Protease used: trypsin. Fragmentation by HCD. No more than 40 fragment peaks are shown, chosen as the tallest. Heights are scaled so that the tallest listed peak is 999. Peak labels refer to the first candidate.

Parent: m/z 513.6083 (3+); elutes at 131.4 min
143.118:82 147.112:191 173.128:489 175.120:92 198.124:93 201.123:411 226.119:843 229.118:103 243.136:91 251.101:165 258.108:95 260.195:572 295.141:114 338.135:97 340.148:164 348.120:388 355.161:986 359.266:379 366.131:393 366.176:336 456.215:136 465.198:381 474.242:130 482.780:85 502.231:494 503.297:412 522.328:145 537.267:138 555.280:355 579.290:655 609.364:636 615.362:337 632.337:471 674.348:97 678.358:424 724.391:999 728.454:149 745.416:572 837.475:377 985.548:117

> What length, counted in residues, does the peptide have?
Residue count: 13.

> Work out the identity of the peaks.
mz,ion
724.39,y(6)
355.16,internal PQE
609.36,y(5)
260.20,y(2)
502.23,internal PQEF
173.13,a(2)
201.12,b(2)
366.13,internal DSY
348.12,internal DSY-H2O
465.20,internal DSYV
359.27,y(3)
837.48,y(7)
555.28,b(5)
147.11,y(1)
522.33,y(4)
537.27,b(5)-H2O

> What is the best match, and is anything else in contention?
{"VTPQEFLDSYVLK": 0.99}